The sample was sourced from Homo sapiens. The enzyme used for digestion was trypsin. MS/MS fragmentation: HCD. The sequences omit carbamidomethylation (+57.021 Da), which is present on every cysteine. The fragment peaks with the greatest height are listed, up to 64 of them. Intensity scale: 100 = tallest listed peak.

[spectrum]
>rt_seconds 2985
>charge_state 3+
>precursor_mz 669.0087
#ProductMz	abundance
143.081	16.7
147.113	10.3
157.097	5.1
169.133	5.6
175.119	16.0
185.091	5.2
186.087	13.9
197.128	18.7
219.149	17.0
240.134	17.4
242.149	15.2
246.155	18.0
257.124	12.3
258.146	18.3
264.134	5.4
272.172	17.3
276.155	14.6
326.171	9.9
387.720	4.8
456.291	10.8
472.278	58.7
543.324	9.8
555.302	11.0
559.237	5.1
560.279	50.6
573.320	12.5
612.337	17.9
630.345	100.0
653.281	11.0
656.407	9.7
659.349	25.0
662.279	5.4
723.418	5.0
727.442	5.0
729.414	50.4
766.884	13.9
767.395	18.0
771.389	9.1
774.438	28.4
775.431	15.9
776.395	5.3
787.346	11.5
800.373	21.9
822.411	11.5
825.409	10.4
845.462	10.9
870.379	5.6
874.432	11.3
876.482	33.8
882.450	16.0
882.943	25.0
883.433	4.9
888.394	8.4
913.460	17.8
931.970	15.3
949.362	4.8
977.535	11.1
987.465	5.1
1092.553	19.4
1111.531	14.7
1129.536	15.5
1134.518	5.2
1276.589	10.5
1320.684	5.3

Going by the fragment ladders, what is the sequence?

In neutral form, the 3+ precursor at m/z 669.0087 has a mass of 2004.004 Da.

Reading the y ions from the C-terminus, with water plus a proton (19.018) as the start:
y1 147.113: +128.095 = K
y2 276.155: +129.042 = E
y4 472.278: +196.123 = maybe P + V; order not shown
y5 573.320: +101.042 = T
y6 630.345: +57.025 = G
y7 729.414: +99.069 = V
y8 876.482: +147.068 = F
y9 977.535: +101.053 = T
y10 1092.553: +115.018 = tentatively D
Difference between MH+ and the last y ion: 912.46 = residues not identified by this step

b ions, from the N-terminus, starting at a proton (1.007):
b2 143.081: +142.074 = tentatively A + A
b3 242.149: +99.068 = V
b ion 800.373: +558.224 = residues not identified by this step
b ion 913.460: +113.087 = L/I
b ion 1129.536: +216.076 = maybe D + T, or E + S; order not shown
b ion 1276.589: +147.053 = F

Putting the steps together: (142.074 Da)V(558.224 Da)L(115.018 Da)TFVGT(196.123 Da)EK. This is not a full sequence. I and L are not distinguished.

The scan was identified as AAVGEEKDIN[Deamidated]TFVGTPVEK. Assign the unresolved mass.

- AA: calculated 142.074, observed 142.074
- GEEKD: calculated 558.229, observed 558.224
- N[Deamidated]: calculated 115.027, observed 115.018
- PV: calculated 196.121, observed 196.123
Calculated mass 2004.005 Da; observed 2004.004 Da.

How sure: 0.99
Fragment assignments:
- y1 +K, 147.113
- y2 +E, 276.155
- y4 +PV, 472.278
- y5 +T, 573.320
- y6 +G, 630.345
- y7 +V, 729.414
- y8 +F, 876.482
- y9 +T, 977.535
- y10 +N[Deamidated], 1092.553
- y12 +DI, 1320.684
- y16++, 882.450
- y17++ +V, 931.970
- b2 +AA, 143.081
- b3 +V, 242.149
- b8, 800.373
- b9 +I, 913.460
- b11 +N[Deamidated]T, 1129.536
- b12 +F, 1276.589
- y2-H2O, 258.146
- y6-H2O, 612.337
- b11-H2O, 1111.531
- internal VG, 157.097
- internal PV-CO, 169.133
- internal PV, 197.128
- internal PVE, 326.171